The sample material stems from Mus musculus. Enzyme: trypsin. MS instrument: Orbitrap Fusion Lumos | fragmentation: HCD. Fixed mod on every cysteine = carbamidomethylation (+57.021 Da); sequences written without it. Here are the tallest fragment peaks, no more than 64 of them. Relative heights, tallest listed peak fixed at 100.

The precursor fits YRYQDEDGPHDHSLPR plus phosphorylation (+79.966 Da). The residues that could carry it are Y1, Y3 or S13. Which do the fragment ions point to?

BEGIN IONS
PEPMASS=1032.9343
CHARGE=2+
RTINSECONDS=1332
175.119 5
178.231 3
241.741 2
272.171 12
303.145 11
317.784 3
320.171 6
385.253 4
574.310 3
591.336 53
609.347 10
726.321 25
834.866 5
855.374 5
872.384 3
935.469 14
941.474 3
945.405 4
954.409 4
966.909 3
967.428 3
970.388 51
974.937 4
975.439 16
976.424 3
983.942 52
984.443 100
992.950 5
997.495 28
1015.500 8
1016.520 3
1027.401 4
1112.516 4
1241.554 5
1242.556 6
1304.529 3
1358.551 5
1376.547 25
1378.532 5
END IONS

Fits S13, not Y3: b5 at 726.321, b7 at 970.388 and b11 at 1376.547. What is seen for b5 at 726.321, b7 at 970.388 and b11 at 1376.547 fits S13 and does not fit Y1. Modification site S13, peptide YRYQDEDGPHDHS(+79.97)LPR.

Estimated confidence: 99%
Explained peaks: 175.119 = y1, 272.171 = y2, 303.145 = b2-NH3, 320.171 = b2, 385.253 = y3, 591.336 = y5-H3PO4, 726.321 = b5, 970.388 = b7, 983.942 = precursor-H3PO4++, 984.443 = precursor-H3PO4++ isotope, 997.495 = y9-H3PO4, 1027.401 = b8, 1112.516 = y10-H3PO4, 1241.554 = y11-H3PO4, 1242.556 = y11-H3PO4 isotope, 1376.547 = b11